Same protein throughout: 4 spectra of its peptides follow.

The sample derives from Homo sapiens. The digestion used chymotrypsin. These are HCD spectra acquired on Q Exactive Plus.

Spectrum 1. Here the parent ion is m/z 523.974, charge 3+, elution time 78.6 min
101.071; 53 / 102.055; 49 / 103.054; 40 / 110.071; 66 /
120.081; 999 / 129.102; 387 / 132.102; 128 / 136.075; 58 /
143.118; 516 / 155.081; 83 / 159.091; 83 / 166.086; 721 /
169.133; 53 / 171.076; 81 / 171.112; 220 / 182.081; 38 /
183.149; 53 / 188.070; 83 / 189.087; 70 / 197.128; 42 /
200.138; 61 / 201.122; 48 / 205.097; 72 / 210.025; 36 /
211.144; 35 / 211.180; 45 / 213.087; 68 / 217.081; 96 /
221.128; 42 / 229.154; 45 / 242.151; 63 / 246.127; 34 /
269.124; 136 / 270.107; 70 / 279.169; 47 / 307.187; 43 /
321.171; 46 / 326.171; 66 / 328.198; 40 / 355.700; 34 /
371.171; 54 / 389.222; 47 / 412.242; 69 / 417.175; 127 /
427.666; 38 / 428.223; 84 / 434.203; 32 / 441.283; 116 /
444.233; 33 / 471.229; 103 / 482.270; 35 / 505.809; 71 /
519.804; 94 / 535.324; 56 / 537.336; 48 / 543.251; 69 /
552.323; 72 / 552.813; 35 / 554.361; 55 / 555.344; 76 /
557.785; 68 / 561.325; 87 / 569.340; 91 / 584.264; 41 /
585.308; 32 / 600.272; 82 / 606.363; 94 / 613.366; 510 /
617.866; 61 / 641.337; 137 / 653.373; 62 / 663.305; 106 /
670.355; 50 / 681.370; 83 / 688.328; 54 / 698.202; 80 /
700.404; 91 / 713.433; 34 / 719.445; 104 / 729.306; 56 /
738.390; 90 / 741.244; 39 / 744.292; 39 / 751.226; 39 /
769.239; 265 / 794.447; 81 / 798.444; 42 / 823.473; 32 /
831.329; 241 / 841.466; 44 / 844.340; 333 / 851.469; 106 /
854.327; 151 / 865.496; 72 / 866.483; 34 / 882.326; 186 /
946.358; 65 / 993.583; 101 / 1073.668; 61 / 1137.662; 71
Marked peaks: 120.081 imm. F | 166.086 y1 | 143.118 a2 | 171.112 b2 | 641.337 b6 | 441.283 int(IAKQ) | 851.469 b8 | 719.445 y6 | 471.229 int(AQRD) | 606.363 y5 | 700.404 y12 2+ | 738.390 b7 | 326.171 int(DPI) | 242.151 b3 | 535.324 y4 | 101.071 imm. Q | 279.169 y2 | 321.171 b6 2+ | 328.198 int(AKQ) | 482.270 int(RDPI) | 823.473 a8
Peptide call: AVAQRDPIIAKQLF
Est. probability: 0.99
Next best: none

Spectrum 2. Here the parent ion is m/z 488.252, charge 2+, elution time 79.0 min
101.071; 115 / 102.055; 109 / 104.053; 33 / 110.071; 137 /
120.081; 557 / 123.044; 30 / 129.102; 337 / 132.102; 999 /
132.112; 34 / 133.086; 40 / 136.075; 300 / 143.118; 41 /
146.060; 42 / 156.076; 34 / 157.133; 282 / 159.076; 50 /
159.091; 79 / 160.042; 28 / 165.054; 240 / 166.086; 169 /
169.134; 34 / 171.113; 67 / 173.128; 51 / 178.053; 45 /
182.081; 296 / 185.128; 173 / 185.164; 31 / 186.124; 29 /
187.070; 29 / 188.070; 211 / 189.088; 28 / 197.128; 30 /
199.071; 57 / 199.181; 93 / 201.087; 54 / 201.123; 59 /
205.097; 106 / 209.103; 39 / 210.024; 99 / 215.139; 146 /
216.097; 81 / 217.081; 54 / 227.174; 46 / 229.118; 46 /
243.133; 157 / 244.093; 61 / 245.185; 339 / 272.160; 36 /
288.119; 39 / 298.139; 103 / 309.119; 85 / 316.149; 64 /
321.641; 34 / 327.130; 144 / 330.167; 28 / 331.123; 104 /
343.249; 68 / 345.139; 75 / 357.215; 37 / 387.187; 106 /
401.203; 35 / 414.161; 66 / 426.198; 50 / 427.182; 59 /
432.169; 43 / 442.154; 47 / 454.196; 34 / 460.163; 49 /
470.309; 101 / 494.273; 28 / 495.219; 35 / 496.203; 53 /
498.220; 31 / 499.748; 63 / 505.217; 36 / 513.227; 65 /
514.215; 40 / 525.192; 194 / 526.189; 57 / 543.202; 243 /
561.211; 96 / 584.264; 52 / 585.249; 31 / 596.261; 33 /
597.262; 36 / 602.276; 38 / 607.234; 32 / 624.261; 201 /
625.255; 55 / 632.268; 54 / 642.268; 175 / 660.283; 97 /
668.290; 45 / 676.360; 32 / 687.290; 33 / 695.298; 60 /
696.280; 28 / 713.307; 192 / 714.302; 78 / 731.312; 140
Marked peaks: 132.102 y1 | 245.185 y2 | 543.202 b5-H2O | 713.307 b7-H2O | 642.268 b6-H2O | 327.130 b3-H2O | 731.312 b7 | 101.071 imm. Q | 102.055 a1 | 387.187 int(DTVA) | 331.123 int(SQD) | 298.139 int(DTV-H2O) | 660.283 b6 | 561.211 b5 | 714.302 b7-NH3 | 345.139 b3 | 316.149 int(DTV) | 199.071 b2-H2O | 217.081 b2 | 460.163 b4 | 442.154 b4-H2O | 227.174 y2-H2O | 432.169 a4 | 272.160 int(TVA) | 189.088 a2
Peptide call: ESQDTVALL
Est. probability: 0.99
Next best: none

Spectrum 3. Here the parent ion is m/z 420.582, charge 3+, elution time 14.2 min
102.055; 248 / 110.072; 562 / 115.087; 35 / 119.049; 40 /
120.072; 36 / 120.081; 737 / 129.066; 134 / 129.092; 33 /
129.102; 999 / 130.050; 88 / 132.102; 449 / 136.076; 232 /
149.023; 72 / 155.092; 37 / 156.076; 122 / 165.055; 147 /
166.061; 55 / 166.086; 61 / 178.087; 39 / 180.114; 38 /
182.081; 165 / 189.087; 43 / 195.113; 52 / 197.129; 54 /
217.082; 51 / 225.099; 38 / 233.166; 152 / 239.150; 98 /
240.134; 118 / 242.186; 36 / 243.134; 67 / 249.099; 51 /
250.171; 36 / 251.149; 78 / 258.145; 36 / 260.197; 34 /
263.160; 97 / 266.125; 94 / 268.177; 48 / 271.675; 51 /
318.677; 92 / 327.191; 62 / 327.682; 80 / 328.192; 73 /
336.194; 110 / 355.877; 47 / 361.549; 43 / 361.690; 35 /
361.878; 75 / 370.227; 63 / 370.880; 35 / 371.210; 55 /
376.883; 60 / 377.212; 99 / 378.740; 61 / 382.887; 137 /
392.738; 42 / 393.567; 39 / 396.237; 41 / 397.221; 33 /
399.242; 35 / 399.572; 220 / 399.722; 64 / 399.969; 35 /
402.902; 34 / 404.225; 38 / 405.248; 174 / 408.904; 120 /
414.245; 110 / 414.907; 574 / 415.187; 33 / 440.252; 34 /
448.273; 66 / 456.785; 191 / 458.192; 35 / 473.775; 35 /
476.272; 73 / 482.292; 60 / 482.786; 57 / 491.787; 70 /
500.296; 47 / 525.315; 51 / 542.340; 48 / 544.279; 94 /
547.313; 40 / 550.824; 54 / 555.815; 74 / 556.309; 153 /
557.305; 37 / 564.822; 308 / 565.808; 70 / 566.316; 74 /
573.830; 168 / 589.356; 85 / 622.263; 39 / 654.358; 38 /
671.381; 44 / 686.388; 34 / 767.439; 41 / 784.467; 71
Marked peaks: 414.907 precursor-NH3 3+ | 132.102 y1 | 564.822 b9 2+ | 102.055 imm. E | 456.785 b7 2+ | 556.309 b9-NH3 2+ | 414.245 b3 | 336.194 b5 2+ | 263.160 b4-NH3 2+ | 589.356 y5 | 327.682 b5-NH3 2+ | 555.815 b9-H2O 2+ | 566.316 y9 2+ | 476.272 y4 | 784.467 b6 | 491.787 b8-NH3 2+ | 243.134 y2-H2O | 448.273 b7-NH3 2+ | 327.191 b5-H2O 2+ | 525.315 b4-NH3 | 271.675 b4 2+ | 542.340 b4 | 268.177 b2-NH3 | 500.296 b8 2+ | 671.381 b5 | 392.738 b6 2+ | 767.439 b6-NH3 | 396.237 b3-H2O | 654.358 b5-NH3 | 397.221 b3-NH3
Peptide call: KREKEIKSEL
Est. probability: 0.99
Next best: none

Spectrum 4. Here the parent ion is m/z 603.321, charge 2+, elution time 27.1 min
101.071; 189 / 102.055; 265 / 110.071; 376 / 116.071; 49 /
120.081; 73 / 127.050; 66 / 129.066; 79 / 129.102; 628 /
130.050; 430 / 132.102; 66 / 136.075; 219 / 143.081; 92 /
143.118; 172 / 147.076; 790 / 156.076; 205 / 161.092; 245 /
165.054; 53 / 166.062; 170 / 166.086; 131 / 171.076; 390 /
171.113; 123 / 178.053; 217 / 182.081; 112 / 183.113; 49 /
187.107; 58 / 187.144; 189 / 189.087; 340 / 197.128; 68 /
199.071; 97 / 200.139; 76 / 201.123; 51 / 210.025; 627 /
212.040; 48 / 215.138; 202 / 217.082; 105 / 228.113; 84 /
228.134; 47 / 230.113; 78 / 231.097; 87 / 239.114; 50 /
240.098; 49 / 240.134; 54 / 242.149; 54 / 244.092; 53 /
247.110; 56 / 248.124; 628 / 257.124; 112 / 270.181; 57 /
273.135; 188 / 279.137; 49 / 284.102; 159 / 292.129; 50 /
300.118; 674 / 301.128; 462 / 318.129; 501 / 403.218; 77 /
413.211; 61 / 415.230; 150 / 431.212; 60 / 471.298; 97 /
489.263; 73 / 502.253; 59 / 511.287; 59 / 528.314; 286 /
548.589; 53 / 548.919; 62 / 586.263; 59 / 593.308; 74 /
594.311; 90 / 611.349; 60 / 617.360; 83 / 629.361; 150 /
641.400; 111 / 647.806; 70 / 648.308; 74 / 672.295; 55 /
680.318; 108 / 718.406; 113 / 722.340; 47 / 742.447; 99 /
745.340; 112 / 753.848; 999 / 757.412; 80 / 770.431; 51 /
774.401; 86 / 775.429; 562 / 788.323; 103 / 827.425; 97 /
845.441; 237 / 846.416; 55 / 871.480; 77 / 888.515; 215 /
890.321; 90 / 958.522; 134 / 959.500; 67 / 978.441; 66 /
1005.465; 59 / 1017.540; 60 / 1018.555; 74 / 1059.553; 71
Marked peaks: 147.076 y1 | 300.118 b3-H2O | 248.124 y2 | 775.429 y7 | 318.129 b3 | 130.050 y1-NH3 | 171.076 b2-H2O | 189.087 b2 | 102.055 imm. E | 161.092 a2 | 845.441 b8 | 888.515 y8 | 101.071 imm. Q | 415.230 int(GTKQ) | 958.522 b9 | 718.406 y6 | 827.425 b8-H2O | 594.311 precursor-H2O 2+ | 231.097 y2-NH3 | 617.360 y5 | 757.412 y7-H2O | 129.066 y1-H2O | 230.113 y2-H2O | 403.218 a4 | 871.480 y8-NH3 | 489.263 y4 | 431.212 b4
Peptide call: TSEIGTKQITQ
Est. probability: 0.99
Next best: none

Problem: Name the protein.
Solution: DNA-dependent protein kinase catalytic subunit (PRKDC, P78527).